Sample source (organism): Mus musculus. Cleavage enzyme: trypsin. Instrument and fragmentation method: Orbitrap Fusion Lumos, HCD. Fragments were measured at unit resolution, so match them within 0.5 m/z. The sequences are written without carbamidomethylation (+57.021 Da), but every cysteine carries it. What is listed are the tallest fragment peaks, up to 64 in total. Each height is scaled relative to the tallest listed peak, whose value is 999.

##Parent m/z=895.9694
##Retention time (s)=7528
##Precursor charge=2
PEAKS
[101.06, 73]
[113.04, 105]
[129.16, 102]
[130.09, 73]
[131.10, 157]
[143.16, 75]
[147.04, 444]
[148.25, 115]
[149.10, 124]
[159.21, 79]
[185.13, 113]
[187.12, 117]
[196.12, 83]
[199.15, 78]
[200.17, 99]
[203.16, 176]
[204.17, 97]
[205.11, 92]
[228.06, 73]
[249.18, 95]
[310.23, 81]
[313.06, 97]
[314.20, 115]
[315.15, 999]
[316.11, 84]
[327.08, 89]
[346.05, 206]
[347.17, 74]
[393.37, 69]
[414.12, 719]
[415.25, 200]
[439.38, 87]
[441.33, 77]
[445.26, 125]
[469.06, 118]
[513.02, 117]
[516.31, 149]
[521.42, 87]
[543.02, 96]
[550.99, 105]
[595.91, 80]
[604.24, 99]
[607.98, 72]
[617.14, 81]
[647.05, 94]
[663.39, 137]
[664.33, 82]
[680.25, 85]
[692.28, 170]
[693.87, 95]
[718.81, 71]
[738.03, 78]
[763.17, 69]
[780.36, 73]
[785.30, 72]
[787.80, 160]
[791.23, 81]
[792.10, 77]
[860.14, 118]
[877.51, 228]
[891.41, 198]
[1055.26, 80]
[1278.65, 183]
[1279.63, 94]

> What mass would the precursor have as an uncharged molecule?
Applying (m/z − 1.00728) × 2 yields 1789.924 Da.

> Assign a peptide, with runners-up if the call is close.
DAQVVPEELFFQLQK
How sure: firm

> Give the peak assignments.
147.04: y1, 159.21: a2, 187.12: b2, 315.15: b3, 414.12: b4, 415.25: b4 iso1, 516.31: y4, 663.39: y5, 1278.65: y10, 1279.63: y10 iso1